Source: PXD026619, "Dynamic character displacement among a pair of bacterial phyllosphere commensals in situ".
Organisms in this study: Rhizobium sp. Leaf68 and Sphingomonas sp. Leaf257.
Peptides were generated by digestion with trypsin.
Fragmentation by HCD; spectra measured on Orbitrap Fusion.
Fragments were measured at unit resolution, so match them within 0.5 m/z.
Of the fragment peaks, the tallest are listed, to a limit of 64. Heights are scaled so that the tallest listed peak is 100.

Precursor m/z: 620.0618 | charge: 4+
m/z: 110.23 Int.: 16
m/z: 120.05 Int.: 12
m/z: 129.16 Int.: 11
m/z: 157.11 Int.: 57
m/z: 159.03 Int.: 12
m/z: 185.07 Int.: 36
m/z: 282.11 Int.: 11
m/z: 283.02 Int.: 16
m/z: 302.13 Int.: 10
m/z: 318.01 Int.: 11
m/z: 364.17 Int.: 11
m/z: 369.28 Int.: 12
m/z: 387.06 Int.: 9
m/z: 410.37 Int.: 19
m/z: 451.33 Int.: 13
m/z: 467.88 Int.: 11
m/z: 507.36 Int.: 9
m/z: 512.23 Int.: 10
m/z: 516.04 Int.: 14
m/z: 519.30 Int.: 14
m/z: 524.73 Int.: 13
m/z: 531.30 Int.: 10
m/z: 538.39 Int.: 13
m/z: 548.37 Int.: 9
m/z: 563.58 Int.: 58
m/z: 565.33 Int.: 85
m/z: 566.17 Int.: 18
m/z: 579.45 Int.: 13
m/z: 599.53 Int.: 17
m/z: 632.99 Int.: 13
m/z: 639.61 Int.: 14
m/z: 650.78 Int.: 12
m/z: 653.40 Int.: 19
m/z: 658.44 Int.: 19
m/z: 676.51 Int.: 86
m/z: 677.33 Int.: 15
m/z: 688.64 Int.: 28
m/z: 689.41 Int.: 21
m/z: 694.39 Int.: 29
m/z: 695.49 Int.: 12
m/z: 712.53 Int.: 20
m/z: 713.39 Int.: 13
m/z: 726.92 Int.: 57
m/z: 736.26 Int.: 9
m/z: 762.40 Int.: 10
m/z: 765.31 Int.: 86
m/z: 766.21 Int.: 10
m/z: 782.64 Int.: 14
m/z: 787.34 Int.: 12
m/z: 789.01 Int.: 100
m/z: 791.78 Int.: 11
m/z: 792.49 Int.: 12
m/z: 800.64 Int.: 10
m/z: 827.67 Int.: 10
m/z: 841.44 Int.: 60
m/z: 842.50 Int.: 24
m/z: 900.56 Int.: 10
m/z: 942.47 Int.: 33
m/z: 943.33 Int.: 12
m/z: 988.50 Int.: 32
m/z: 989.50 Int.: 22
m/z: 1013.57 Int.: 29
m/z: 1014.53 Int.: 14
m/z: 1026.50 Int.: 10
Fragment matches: 120.05 (imm(F)), 157.11 (a2+ or y1-H2O+), 185.07 (b2+ or y3++), 282.11 (b3-H2O+), 369.28 (y3+), 451.33 (y11+++ or y4-NH3+), 563.58 (b10++ or y9++), 565.33 (y5+), 566.17 (y5+ M+1), 676.51 (y11++), 694.39 (y6+), 695.49 (y6+ M+1), 726.92 (y18+++), 765.31 (y19+++), 789.01 (y20+++), 841.44 (y7+), 842.50 (y7+ M+1), 988.50 (y8+), 989.50 (y8+ M+1)
Rank 1: LADDLVDRLDPEHFFEPVHGR (0.99)
PTMs: none
Elemental formula: C111H165N31O34
Calculated monoisotopic mass: 2476.2135 Da
Mass error: +1.8 ppm
Bond coverage: 9 of 20
Neutral mass: 2476.218 Da
Residues whose order the peaks leave open: D4-D10, P11-H13, P17-V18, H19-R21